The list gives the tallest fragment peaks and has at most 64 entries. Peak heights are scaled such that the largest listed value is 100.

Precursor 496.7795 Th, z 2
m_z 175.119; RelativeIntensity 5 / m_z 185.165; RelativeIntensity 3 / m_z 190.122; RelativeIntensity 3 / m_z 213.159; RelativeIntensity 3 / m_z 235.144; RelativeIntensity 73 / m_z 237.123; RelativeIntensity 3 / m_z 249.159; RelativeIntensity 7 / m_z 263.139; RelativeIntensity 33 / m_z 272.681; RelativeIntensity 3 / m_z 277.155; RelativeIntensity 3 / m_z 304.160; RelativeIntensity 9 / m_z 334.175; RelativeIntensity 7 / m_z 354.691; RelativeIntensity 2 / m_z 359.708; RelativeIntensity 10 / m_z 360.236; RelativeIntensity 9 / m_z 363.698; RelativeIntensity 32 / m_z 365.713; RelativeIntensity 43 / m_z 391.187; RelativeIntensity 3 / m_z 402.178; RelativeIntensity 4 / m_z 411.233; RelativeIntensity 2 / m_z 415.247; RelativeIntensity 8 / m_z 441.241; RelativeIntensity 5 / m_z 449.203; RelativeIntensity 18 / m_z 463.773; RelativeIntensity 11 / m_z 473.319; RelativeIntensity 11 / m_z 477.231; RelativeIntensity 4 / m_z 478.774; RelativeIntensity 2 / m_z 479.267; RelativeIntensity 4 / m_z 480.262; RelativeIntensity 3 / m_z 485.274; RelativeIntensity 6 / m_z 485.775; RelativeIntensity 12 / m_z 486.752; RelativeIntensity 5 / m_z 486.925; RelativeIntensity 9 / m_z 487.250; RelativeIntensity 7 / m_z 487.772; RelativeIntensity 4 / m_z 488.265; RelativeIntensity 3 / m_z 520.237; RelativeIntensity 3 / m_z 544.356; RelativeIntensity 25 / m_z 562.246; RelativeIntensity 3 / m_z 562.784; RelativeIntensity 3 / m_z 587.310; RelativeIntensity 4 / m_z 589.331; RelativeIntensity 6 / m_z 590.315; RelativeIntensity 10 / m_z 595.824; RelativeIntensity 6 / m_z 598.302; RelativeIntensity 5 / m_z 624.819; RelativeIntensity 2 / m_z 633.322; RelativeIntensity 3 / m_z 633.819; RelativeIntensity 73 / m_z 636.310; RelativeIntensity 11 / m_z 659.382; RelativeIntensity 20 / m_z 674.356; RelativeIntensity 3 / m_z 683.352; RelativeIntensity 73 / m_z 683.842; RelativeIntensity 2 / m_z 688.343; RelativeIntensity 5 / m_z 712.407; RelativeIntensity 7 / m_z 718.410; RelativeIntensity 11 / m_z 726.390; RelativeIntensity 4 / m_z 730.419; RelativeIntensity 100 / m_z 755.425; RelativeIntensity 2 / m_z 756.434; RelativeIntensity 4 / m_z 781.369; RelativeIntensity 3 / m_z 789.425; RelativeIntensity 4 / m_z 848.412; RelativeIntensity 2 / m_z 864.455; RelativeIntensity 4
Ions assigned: 360.236: y3, 473.319: y4, 544.356: y5, 272.681: y5^2+, 659.382: y6, 730.419: y7, 365.713: y7^2+, 415.247: y8^2+, 263.139: b2, 334.175: b3, 449.203: b4, 520.237: b5, 633.322: b6, 789.425: b7, 712.407: y7-H2O, 235.144: a2, 487.772: precursor-H2O^2+, 488.265: precursor-NH3^2+
Best candidate: YVADAIRGK (confidence 99%)
PTMs: none | Theoretical neutral mass: 991.5451 Da | Mass error: -0.6 ppm | Matched intensity: 49% | Bonds covered: 7 of 8 | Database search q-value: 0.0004

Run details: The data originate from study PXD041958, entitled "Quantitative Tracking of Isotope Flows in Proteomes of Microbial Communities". Conditions of this sample: organism: acid mine drainage microbial community; material: biofilm; time: time point 0; setting: laboratory bioreactor, 40 °C, aerobic. Cleaved with trypsin. Mass spectrometer LTQ Orbitrap Velos, fragmentation CID.